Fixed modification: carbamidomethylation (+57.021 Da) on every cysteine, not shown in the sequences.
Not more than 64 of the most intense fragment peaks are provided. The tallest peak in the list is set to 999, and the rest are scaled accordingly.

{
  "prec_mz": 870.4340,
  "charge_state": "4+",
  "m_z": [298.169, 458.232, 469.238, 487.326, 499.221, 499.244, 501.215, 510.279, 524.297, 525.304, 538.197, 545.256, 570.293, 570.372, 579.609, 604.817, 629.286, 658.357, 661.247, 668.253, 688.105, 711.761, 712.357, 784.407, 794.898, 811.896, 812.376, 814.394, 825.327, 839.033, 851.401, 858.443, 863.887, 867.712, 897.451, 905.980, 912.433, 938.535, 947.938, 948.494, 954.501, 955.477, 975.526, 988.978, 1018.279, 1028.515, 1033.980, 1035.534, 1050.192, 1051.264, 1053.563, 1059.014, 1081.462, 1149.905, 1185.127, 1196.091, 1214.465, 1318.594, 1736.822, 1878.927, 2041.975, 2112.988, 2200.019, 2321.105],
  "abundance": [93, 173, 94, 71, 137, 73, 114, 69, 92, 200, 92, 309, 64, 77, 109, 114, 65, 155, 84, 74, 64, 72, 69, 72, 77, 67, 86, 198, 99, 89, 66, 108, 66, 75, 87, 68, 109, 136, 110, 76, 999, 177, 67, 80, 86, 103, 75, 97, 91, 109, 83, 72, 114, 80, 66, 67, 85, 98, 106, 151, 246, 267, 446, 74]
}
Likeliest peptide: AATAPLLEAVDNLSAFASNPEFSSVPAQISPEGR + a sodium ion in place of a proton (+21.982 Da) (site open), 40%
Explained peaks: 458.23 [y4], 658.36 [y6], 954.50 [y9], 1053.56 [y10], 811.90 [y15^2+], 1736.82 [y16], 912.43 [y17^2+], 947.94 [y18^2+], 2041.98 [y19], 2112.99 [y20], 2200.02 [y21], 525.30 [b6], 469.24 [y9-NH3^2+], 2321.11 [b23-H2O]

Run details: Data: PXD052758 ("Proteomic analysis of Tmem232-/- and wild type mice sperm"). Sample source (organism): Mus musculus. Recorded for this sample: material: sperm from caudal epididymis; time: 8 weeks old; multiplexed genotypes: Tmem232 knockout and wild type. Protein cleavage by trypsin. Instrument used: timsTOF Pro. Peaks come from MaxQuant's processed lists, in which most multiply charged fragments are given as 1+.